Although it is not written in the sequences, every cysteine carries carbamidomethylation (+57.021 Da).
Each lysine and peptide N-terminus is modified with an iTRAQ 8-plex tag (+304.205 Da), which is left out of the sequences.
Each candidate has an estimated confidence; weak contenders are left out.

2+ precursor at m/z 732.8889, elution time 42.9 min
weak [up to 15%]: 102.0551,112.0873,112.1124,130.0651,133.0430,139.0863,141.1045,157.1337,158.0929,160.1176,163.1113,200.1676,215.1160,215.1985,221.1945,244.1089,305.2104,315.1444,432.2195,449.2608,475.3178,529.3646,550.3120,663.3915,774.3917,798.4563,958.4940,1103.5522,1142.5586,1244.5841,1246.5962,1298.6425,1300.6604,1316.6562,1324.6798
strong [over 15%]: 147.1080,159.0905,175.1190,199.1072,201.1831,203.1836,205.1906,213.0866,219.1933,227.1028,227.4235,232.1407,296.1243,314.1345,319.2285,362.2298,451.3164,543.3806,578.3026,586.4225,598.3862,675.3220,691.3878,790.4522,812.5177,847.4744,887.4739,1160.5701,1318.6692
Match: GSELVGWAEGR
Assignment confidence: 0.99
Modifications: only the fixed ones
Chemical formula: C57[13C]7H101N18[15N]O20
Bond coverage: 9 of 10
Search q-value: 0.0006
Fragment ions: 102.0551: E immonium, 112.0873: R-NH3 immonium, 158.0929: y1-NH3, 159.0905: W immonium, 175.1190: y1, 215.1160: y2-NH3, 232.1407: y2, 305.2104: intact tag, 315.1444: internal GWA, 362.2298: b1, 432.2195: y4, 449.2608: b2, 550.3120: a3, 578.3026: b3, 675.3220: y6, 691.3878: b4, 774.3917: y7, 790.4522: b5, 847.4744: b6, 887.4739: y8, 1103.5522: y10

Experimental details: The sample material stems from Capra hircus. Proteins were cut into peptides with trypsin. The instrument in this experiment was Q Exactive HF.